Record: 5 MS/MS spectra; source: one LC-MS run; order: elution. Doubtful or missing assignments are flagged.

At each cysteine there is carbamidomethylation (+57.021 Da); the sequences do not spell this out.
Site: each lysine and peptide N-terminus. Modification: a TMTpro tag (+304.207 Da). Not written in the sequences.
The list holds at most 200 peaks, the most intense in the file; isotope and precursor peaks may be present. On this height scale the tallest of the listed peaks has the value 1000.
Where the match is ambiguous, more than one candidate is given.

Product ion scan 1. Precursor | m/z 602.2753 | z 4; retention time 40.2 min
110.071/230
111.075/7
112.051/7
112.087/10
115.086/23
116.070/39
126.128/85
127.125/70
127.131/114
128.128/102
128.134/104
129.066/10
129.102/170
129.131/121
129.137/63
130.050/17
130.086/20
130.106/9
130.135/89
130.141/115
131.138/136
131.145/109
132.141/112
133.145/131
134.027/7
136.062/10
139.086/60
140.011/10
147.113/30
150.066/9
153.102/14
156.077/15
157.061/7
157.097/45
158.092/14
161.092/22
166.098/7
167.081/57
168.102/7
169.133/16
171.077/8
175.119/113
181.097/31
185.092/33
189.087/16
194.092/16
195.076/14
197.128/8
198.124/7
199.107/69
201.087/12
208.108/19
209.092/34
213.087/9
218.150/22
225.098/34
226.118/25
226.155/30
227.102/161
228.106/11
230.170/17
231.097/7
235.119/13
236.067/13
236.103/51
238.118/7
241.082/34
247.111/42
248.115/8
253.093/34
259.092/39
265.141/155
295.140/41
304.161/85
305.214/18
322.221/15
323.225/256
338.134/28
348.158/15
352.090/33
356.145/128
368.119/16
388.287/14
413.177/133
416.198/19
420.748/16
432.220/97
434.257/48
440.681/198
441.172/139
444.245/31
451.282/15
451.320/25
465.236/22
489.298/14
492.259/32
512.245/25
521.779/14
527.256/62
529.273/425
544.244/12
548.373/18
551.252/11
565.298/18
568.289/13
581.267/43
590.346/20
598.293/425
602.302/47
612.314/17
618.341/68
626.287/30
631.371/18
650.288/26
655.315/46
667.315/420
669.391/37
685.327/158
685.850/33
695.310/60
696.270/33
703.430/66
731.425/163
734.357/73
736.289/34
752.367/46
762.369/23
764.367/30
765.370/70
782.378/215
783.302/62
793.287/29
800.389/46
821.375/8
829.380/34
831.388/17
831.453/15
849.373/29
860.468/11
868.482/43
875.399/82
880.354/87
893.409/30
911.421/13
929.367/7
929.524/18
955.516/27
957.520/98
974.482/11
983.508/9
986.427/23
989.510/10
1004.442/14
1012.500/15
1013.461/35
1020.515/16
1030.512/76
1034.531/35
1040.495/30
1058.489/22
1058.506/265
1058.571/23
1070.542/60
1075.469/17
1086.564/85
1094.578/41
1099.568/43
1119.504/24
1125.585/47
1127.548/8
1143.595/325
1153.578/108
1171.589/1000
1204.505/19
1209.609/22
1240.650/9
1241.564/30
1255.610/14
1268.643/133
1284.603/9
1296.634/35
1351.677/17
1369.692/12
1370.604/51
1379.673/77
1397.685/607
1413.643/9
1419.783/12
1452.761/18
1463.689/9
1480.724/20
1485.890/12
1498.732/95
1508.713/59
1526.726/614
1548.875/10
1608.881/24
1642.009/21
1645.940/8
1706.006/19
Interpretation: TSDHPSELPEEPSS[+79.9663]PQER
Confidence in the match: 99%
Formula: C91[13C]7H154N25[15N]2O41P
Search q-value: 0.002
Species: Rattus norvegicus
Neutral mass: 2405.072 Da
Annotation:
mz,ion
110.071,H immonium
111.075,H immonium isotope
112.087,R-NH3 immonium
126.128,tag reporter
127.125,tag reporter
127.131,tag reporter
128.128,tag reporter
128.134,tag reporter
129.131,tag reporter
129.137,tag reporter
130.135,tag reporter
130.141,tag reporter
131.138,tag reporter
131.145,tag reporter
132.141,tag reporter
133.145,tag reporter
157.097,internal PS-CO
158.092,y1-NH3
167.081,internal PS-H2O
175.119,y1
185.092,internal PS
198.124,internal PQ-CO
199.107,internal PE-CO
209.092,internal PE-H2O
225.098,internal DH-CO
226.118,internal PQ
227.102,internal PE
228.106,internal PE isotope
231.097,internal EE-CO
235.119,internal HP
241.082,internal EE-H2O
253.093,internal DH
259.092,internal EE
265.141,y4++
304.161,y2
305.214,whole tag
338.134,internal PEE-H2O
352.090,internal PSS[+79.9663]
356.145,internal PEE
432.220,y3
440.681,y7++
465.236,b6++
512.245,y4-NH3
529.273,y4
598.293,y5-H3PO4
685.327,y6-H3PO4
696.270,y5
782.378,y7-H3PO4
783.302,y6
880.354,y7
911.421,y8-H3PO4
1030.512,a7
1040.495,b7-H2O
1058.506,b7
1143.595,a8
1153.578,b8-H2O
1171.589,b8
1240.650,a9
1268.643,b9
1369.692,a10
1379.673,b10-H2O
1397.685,b10
1498.732,a11
1508.713,b11-H2O
1526.726,b11

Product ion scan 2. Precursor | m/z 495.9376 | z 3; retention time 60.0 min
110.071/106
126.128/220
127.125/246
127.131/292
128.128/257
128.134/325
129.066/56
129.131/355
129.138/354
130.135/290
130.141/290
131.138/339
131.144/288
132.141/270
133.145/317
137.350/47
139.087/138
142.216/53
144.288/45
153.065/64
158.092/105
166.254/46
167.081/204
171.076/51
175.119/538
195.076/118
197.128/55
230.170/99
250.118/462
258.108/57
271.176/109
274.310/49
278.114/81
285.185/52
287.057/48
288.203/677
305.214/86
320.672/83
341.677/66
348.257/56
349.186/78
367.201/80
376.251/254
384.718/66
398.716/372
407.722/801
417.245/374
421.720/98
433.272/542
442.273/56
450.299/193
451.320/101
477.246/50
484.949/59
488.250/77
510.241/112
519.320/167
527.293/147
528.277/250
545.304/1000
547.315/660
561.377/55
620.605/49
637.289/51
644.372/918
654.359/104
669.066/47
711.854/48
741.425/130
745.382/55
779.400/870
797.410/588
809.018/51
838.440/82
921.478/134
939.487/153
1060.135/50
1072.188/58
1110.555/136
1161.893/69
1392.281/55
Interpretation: AGNES[-18.0106]PVQELR
Confidence in the match: 80%
Other candidates: AGNE[-18.0106]SPVQELR (confidence 10%)
Species: Rattus norvegicus
Neutral mass: 1484.791 Da
Annotation (top candidate):
mz,ion
126.128,tag reporter
127.125,tag reporter
127.131,tag reporter
128.128,tag reporter
128.134,tag reporter
129.131,tag reporter
129.138,tag reporter
130.135,tag reporter
130.141,tag reporter
131.138,tag reporter
131.144,tag reporter
132.141,tag reporter
133.145,tag reporter
139.087,internal S[-18.0106]P-CO
158.092,y1-NH3
167.081,internal S[-18.0106]P
175.119,y1
197.128,internal PV
258.108,internal QE
271.176,y2-NH3
288.203,y2
305.214,whole tag
348.257,a1
376.251,b1
417.245,y3
433.272,b2
519.320,a3
527.293,y4-H2O
528.277,y4-NH3
545.304,y4
547.315,b3
644.372,y5
741.425,y6
745.382,b5
921.478,y8-H2O
939.487,y8
1110.555,y10

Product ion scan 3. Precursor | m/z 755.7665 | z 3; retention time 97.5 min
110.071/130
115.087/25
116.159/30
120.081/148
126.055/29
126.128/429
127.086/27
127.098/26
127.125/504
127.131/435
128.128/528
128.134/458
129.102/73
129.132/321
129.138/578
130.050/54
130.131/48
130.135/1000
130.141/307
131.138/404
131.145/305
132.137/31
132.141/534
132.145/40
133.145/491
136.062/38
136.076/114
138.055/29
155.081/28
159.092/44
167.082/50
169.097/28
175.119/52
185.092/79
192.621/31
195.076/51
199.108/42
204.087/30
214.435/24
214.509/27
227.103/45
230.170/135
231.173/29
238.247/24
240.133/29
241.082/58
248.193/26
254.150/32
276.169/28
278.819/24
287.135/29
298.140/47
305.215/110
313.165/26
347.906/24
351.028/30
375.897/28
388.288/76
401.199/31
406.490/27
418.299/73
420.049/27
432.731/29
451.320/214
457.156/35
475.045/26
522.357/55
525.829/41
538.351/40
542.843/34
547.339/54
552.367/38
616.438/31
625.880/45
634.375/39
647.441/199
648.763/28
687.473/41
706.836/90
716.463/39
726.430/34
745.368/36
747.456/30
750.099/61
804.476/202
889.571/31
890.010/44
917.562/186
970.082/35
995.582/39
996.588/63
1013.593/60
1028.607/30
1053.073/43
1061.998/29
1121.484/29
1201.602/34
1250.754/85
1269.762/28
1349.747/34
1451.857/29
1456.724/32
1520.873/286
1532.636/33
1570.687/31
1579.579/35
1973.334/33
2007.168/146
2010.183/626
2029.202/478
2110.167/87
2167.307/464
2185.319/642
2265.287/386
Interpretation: LESLGLPSPPRS[+79.9663]PVK
Confidence in the match: 75%
Other candidates: LESLGLPS[+79.9663]PPRSPVK (confidence 20%)
Neutral mass: 2264.278 Da
Annotation (top candidate):
mz,ion
126.128,tag reporter
127.125,tag reporter
127.131,tag reporter
128.128,tag reporter
128.134,tag reporter
129.132,tag reporter
129.138,tag reporter
130.131,tag reporter
130.135,tag reporter
130.141,tag reporter
131.138,tag reporter
131.145,tag reporter
132.137,tag reporter
132.141,tag reporter
132.145,tag reporter
133.145,tag reporter
305.215,whole tag
418.299,b1
451.320,y1
547.339,b2
625.880,y9-H3PO4++
634.375,b3
647.441,y3
716.463,y4-H3PO4
726.430,b11++
747.456,b4
804.476,b5
889.571,a6
917.562,b6
1250.754,y9-H3PO4
1451.857,b11
1520.873,b12-H3PO4
2265.287,precursor

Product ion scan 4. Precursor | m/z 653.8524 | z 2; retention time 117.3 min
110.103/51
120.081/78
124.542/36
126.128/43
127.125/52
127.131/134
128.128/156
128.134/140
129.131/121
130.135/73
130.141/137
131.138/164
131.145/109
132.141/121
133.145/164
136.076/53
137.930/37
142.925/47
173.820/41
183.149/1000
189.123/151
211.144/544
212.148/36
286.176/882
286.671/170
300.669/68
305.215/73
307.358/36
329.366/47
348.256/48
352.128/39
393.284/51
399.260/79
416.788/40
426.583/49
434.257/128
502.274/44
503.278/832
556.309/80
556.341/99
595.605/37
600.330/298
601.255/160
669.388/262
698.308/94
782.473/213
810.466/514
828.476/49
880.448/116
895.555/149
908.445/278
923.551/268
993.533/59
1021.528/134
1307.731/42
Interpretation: ES[+79.9663]PPLLPLG
Confidence in the match: 99%
Formula: C51[13C]7H97N10[15N]2O19P
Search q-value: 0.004
Species: Rattus norvegicus
Neutral mass: 1305.690 Da
Annotation:
mz,ion
126.128,tag reporter
127.125,tag reporter
127.131,tag reporter
128.128,tag reporter
128.134,tag reporter
129.131,tag reporter
130.135,tag reporter
130.141,tag reporter
131.138,tag reporter
131.145,tag reporter
132.141,tag reporter
133.145,tag reporter
183.149,internal PL-CO
189.123,y2
211.144,internal PL
212.148,internal PL isotope
286.176,y3
305.215,whole tag
399.260,y4
434.257,b1
503.278,b2-H3PO4
600.330,b3-H3PO4
601.255,b2
698.308,b3
810.466,b5-H3PO4
880.448,a5
908.445,b5
923.551,b6-H3PO4
993.533,a6
1021.528,b6

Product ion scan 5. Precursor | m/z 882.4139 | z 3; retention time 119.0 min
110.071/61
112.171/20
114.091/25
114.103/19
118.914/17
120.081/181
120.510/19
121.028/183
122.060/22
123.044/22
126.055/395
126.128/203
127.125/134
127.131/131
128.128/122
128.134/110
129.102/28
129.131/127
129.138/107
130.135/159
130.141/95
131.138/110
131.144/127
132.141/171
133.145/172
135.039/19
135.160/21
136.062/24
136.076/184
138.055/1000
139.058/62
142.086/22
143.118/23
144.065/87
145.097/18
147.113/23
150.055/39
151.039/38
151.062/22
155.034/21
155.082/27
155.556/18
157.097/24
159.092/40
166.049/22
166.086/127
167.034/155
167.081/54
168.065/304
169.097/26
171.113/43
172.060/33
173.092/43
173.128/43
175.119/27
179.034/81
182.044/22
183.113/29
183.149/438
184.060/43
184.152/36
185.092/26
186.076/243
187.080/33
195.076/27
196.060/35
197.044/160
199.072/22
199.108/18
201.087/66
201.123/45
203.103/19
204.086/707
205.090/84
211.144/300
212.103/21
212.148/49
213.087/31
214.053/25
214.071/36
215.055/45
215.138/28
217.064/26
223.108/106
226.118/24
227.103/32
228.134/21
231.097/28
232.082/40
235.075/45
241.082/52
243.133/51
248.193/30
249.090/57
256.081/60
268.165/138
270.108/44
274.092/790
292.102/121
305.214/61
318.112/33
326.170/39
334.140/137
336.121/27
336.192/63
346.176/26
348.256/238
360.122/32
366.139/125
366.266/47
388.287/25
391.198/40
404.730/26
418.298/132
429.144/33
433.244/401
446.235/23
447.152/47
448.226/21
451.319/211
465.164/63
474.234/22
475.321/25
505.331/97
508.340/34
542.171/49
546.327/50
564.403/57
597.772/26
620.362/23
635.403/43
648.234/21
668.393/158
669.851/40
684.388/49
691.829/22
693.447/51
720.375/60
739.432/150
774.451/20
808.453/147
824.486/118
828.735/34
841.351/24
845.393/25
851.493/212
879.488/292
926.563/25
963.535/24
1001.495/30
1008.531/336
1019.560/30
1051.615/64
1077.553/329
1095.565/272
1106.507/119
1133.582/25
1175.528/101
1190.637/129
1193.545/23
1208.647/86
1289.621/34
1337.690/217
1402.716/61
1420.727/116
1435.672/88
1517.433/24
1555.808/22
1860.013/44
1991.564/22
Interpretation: LSYAS[+79.9663]AESLETM[+15.9949]SEAELPLGF
Confidence in the match: 99%
Formula: C107[13C]7H179N22[15N]2O43PS
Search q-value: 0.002
Neutral mass: 2644.220 Da
Annotation:
mz,ion
120.081,F immonium
126.128,tag reporter
127.125,tag reporter
127.131,tag reporter
128.128,tag reporter
128.134,tag reporter
129.131,tag reporter
129.138,tag reporter
130.135,tag reporter
130.141,tag reporter
131.138,tag reporter
131.144,tag reporter
132.141,tag reporter
133.145,tag reporter
135.160,tag reporter
136.076,Y immonium
166.086,y1
223.108,y2
268.165,internal PLG
305.214,whole tag
318.112,internal TM[+15.9949]S-H2O
336.121,internal TM[+15.9949]S
336.192,y3
418.298,b1
433.244,y4
465.164,internal ETM[+15.9949]S
505.331,b2
546.327,y5
668.393,b3
739.432,b4
808.453,b5-H3PO4
879.488,b6-H3PO4
1008.531,b7-H3PO4
1095.565,b8-H3PO4
1106.507,b7
1175.528,b8-H2O
1193.545,b8
1208.647,b9-H3PO4
1337.690,b10-H3PO4
1435.672,b10

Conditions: organism=Rattus norvegicus. Sample conditions: material: hippocampus; time: young adult (8 weeks old at start); extract: phosphopeptide enrichment; tmt mix: ethanol gavage and water gavage rats; fraction: 3. The protease used was trypsin. Which instrument? Q Exactive HF.